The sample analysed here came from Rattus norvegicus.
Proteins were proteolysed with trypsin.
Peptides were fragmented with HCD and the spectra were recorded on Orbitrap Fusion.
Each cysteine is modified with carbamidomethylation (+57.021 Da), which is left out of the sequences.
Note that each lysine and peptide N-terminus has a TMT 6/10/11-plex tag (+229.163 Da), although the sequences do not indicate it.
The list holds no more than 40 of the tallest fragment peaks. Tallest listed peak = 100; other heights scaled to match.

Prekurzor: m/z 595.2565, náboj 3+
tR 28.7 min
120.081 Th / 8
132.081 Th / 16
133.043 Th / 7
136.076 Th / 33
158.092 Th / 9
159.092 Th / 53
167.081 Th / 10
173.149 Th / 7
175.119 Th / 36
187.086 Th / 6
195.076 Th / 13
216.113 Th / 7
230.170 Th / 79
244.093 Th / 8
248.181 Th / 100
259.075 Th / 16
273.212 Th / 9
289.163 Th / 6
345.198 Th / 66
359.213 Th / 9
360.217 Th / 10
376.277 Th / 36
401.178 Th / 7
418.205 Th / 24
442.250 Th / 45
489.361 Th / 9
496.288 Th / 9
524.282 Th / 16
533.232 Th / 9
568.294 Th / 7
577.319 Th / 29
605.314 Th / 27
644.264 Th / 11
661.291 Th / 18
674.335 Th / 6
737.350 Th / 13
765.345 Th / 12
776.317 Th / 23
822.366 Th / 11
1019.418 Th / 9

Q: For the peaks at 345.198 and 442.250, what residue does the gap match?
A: The observed gap, 97.052, agrees with the residue mass of proline (P), 97.053.

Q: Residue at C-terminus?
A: Arginine (R).

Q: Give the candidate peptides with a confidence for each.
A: DPYCGWDQDQDR - very high

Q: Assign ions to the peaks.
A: 133.043 = imm C(cam); 136.076 = imm Y; 158.092 = y1-17; 159.092 = imm W; 175.119 = y1; 230.170 = tag ion; 244.093 = internal DQ; 345.198 = b1; 401.178 = y3-17; 418.205 = y3; 442.250 = b2; 533.232 = y4; 577.319 = a3; 605.314 = b3; 644.264 = y5-17; 661.291 = y5; 737.350 = a4; 765.345 = b4; 776.317 = y6; 822.366 = b5; 1019.418 = y8

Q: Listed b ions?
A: b1, b2, b3, b4 and b5.